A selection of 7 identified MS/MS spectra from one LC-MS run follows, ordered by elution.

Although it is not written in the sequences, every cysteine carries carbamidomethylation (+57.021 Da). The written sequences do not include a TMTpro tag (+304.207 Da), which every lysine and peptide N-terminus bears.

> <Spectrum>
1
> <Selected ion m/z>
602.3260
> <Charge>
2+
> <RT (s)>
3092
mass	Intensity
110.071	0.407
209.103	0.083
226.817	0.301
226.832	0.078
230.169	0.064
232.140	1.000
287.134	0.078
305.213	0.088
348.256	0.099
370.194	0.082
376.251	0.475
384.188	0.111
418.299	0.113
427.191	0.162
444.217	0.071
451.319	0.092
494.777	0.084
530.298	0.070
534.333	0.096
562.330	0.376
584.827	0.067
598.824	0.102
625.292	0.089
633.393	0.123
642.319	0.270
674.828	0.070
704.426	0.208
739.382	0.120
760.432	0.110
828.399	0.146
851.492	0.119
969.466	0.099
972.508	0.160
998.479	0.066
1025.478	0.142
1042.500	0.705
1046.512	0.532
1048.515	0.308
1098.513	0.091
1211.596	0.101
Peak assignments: 232.140 = y2, 376.251 = b1, 562.330 = b2, 642.319 = y6, 427.191 = y4-NH3, 972.508 = b6, 828.399 = y7, 760.432 = b4, 348.256 = a1, 534.333 = a2, 625.292 = y6-NH3, 305.213 = whole tag, 444.217 = y4
Best match: AWPTPDGR - 0.95
Modifications: only the fixed ones | Calculated monoisotopic mass: 1202.6369 Da | Mass error: +0.5 ppm
Likely co-fragmented peptide: LSQAFHAHLEETHGQIER, charge 4, m/z 602.57; its peaks: 633.393 = b3, 704.426 = b4, 739.382 = y6, 851.492 = b5, 1098.513 = y9, 1211.596 = y10

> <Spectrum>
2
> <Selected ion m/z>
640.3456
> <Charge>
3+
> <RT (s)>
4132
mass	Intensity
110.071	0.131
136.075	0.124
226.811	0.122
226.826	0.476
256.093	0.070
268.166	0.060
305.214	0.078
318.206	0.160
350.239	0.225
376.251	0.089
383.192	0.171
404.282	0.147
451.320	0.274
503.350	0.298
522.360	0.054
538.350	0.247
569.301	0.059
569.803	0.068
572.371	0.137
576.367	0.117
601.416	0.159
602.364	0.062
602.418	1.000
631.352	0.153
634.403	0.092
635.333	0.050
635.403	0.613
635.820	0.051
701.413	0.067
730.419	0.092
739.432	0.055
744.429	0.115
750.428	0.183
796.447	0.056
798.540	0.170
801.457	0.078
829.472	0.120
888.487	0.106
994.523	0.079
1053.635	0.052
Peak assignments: 631.352 = y6, 136.075 = immonium Y, 576.367 = b3, 744.429 = y7, 994.523 = y9, 305.214 = whole tag, 796.447 = b5, 739.432 = b4
Best match: TIGYGESYINATGLR - 0.90
Modifications: only the fixed ones | Calculated monoisotopic mass: 1918.0121 Da | Mass error: +1.5 ppm
Likely co-fragmented peptide: VVVPVADSVDPSK, charge 3, m/z 640.71; its peaks: 451.320 = y1, 503.350 = b2, 538.350 = y2, 602.418 = b3, 635.403 = y3, 750.428 = y4, 798.540 = b5

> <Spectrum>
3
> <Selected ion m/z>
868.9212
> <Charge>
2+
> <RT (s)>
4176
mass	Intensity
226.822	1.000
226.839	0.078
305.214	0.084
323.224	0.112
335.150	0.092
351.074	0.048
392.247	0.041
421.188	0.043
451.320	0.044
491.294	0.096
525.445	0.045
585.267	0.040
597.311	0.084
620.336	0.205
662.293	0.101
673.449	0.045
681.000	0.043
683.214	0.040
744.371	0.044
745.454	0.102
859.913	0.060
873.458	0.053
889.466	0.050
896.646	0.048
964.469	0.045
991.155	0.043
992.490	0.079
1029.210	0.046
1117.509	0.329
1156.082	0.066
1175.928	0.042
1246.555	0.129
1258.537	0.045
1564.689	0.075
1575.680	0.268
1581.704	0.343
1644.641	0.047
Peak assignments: 1117.509 = y9, 620.336 = b2, 1246.555 = y10, 662.293 = y5, 491.294 = b1, 335.150 = y2, 305.214 = whole tag, 859.913 = parent-H2O^2, 889.466 = b5
Best match: WEPATWPTECR - 0.99
Modifications: only the fixed ones | Calculated monoisotopic mass: 1735.8313 Da | Mass error: -2.0 ppm

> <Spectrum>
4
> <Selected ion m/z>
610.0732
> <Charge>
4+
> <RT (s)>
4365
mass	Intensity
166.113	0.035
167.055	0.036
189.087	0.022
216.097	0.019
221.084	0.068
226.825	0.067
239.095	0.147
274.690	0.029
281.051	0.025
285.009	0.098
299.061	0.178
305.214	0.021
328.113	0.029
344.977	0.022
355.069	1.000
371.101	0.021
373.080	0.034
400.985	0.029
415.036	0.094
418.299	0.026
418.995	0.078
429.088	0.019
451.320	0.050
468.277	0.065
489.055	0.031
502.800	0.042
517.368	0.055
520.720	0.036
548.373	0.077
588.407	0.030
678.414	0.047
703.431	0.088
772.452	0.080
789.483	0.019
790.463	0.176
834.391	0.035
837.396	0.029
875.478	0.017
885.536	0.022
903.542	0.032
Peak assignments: 548.373 = y2, 468.277 = b1, 451.320 = y1, 678.414 = b3, 274.690 = y2^2, 305.214 = whole tag, 875.478 = y5
Best match: YPLVDGQGNWGAPDDPK - 0.90
Modifications: only the fixed ones | Calculated monoisotopic mass: 2436.2571 Da | Mass error: +2.7 ppm

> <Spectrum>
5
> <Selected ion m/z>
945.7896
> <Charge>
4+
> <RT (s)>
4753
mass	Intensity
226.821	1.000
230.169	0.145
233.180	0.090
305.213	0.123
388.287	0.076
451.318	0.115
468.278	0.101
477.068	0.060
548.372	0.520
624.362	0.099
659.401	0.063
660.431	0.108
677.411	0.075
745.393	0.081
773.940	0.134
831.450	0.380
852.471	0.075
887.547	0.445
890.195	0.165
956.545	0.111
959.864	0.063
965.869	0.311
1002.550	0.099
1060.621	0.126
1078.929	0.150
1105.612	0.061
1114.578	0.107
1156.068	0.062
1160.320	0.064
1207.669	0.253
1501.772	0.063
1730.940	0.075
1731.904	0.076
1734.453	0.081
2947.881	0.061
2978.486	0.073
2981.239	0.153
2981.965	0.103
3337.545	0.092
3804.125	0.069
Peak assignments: 548.372 = y2, 887.547 = y5, 773.940 = b8^2, 1060.621 = y14^2, 305.213 = whole tag, 451.318 = y1, 660.431 = y6^2, 1114.578 = b7, 468.278 = b1, 624.362 = b3, 852.471 = b5, 677.411 = y3, 659.401 = y3-H2O
Best match: YGVVEFDKNGTAISLEEKPLEPK - 0.90
Modifications: only the fixed ones | Calculated monoisotopic mass: 3779.1503 Da | Mass error: -5.6 ppm

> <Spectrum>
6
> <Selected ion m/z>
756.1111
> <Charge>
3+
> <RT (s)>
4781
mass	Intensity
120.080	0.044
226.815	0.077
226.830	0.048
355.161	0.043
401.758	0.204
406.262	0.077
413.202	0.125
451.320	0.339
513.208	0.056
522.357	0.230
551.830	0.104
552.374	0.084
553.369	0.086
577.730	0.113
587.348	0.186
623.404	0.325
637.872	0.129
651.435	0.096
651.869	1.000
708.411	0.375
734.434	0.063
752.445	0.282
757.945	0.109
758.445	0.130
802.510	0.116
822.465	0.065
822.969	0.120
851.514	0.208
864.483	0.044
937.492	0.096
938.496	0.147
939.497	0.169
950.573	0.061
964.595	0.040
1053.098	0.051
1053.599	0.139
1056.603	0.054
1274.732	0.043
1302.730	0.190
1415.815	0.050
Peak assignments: 451.320 = y1, 752.445 = y4, 401.758 = b4^2, 587.348 = b8^2, 758.445 = b11^2 isotope, 802.510 = b4, 757.945 = b11^2, 734.434 = y4-H2O, 1056.603 = b7-H2O
Best match: VLERSNAVDLIVSDK - 0.90
Modifications: only the fixed ones | Calculated monoisotopic mass: 2265.3189 Da | Mass error: -3.3 ppm

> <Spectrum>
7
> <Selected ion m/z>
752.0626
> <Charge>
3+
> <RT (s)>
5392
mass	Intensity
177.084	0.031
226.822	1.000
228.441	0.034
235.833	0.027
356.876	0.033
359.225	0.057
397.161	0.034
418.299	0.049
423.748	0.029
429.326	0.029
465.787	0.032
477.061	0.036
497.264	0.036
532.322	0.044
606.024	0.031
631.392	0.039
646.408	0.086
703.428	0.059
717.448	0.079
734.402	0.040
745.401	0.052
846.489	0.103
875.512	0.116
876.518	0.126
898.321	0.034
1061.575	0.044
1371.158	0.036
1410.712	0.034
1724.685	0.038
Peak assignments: 876.518 = y7 isotope, 875.512 = y7, 846.489 = b5, 646.408 = b3, 717.448 = b4, 418.299 = b1, 532.322 = y4, 631.392 = y5
Best match: LLDAEM[+15.9949]ADAEPFVFLPR - 0.90
Modifications: oxidation on M6 | Calculated monoisotopic mass: 2253.1676 Da | Mass error: -0.7 ppm

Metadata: Proteins were proteolysed with trypsin. MS used: Orbitrap Fusion Lumos.